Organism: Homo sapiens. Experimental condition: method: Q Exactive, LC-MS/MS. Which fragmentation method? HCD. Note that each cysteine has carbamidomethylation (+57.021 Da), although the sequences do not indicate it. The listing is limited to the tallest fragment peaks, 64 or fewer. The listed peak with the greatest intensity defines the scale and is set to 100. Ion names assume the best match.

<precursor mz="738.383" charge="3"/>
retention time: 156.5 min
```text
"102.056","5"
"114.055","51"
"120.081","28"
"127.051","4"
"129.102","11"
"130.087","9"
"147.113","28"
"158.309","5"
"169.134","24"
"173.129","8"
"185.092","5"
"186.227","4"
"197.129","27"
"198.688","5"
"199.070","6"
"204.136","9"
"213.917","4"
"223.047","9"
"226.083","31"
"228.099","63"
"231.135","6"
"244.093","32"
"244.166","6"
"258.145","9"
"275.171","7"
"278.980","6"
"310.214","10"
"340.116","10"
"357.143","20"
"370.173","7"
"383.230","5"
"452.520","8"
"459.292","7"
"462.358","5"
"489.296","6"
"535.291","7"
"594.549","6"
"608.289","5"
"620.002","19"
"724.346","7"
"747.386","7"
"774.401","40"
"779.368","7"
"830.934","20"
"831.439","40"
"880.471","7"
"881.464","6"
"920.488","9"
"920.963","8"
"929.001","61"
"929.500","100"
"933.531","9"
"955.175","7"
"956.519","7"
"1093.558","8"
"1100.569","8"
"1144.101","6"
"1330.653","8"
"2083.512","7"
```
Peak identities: imm(E) 102.056, b1 114.055, imm(F) 120.081, y1-18 129.102, y1-17 130.087, y1 147.113, internal-PV-28 169.134, internal-SP 185.092, internal-PV 197.129, internal-NE-18 226.083, b2 228.099, internal-NE 244.093, y2-17 258.145, y2 275.171, internal-PVL 310.214, b3-17 340.116, b3 357.143, internal-QGSP 370.173, y4 459.292, y14^2+ 774.401, y15^2+ 830.934, y16^2+ 880.471, y17-17^2+ 920.488, y17^2+ 929.001, y17^2+ M+1 929.500, y8 956.519, y10 1100.569
Best match: [Acetyl]-ANEPVLAFTQGSPERDALQK (prob. 99%)
Modified residues: acetylation on the N-terminus; Chemical formula: C96H153N27O33; Calculated monoisotopic mass: 2212.1124 Da; Intensity explained: 71%; Cleavages seen: 11 of 19; Protein match: Delta-1-pyrroline-5-carboxylate dehydrogenase, mitochondrial (ALDH4A1, P30038); Residues: 33-52; Residues the ladder does not order: A7-Q10, G11-S12, P13-D16, A17-L18